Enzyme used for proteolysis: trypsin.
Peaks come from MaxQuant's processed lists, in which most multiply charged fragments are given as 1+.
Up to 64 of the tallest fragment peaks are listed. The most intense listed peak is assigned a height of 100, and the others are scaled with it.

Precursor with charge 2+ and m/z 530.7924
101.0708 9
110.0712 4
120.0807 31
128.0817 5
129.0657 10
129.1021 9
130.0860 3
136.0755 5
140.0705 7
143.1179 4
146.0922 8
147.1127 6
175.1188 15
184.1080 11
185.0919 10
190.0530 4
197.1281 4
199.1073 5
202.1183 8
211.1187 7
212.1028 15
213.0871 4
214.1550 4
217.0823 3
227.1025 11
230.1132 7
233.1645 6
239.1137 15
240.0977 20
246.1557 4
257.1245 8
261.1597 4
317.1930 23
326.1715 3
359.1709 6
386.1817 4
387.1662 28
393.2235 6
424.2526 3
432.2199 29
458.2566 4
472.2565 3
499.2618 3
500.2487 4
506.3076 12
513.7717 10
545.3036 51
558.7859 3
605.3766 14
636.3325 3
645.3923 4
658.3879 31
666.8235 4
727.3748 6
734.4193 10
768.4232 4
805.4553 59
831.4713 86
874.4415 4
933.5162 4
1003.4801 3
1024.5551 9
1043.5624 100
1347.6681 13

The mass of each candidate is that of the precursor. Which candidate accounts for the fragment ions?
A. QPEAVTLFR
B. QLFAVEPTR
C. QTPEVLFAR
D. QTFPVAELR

The answer is C. Matched b and y ion counts: 1 for A, 1 for B, 8 for C and 3 for D.

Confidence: firm, 99%
Identified fragments: y1 175.12, y2 246.16, y3 393.22, y4 506.31, y5 605.38, y6 734.42, y7 831.47, b2 230.11, b2-H2O 212.10, b2-NH3 213.09, a1 101.07, a2 202.12, int. PEV 326.17, immonium F 120.08